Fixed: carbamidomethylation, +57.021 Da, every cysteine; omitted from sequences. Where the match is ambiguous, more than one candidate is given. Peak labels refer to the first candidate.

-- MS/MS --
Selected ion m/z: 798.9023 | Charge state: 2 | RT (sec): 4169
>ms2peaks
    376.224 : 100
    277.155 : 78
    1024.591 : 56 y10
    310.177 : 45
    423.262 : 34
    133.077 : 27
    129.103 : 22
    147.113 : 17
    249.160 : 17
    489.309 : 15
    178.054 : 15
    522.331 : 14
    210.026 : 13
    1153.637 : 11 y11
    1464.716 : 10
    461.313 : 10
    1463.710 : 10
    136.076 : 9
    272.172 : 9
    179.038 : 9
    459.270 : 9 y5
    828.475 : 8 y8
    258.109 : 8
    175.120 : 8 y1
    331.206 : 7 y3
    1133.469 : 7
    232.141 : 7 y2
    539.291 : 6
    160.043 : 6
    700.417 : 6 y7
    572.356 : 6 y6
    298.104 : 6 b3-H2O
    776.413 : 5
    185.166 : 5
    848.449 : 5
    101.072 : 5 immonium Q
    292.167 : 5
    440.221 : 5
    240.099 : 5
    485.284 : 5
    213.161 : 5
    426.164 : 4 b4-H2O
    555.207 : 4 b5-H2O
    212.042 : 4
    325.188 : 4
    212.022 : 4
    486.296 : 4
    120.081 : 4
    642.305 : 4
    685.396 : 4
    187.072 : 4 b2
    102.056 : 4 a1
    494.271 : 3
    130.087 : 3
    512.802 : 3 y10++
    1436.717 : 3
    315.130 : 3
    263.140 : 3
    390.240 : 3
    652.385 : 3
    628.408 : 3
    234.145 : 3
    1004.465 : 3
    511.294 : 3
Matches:
1. EGEQEPVQQLGAVGR, probability 99%
Explained intensity: 20%; Cleavages seen: 10 of 14; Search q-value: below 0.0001; Protein: Immunoglobulin superfamily member 1 (IGSF1, Q8N6C5); Position in protein: 717-731; Taxon: Homo sapiens; Neutral mass: 1595.790 Da; Residues whose order the peaks leave open: E1-G2, E3-Q4, P6-V7, G11-A12

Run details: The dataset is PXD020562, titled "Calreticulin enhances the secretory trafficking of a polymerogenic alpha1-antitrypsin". The sample derives from Homo sapiens. Experimental condition: strain: Huh7.5; material: hepatoma cells; treatment: transfected with eYFP-ATZ; extract: GFP-Trap pull-down of eYFP-ATZ. Proteins were digested with trypsin. Fragmented by HCD.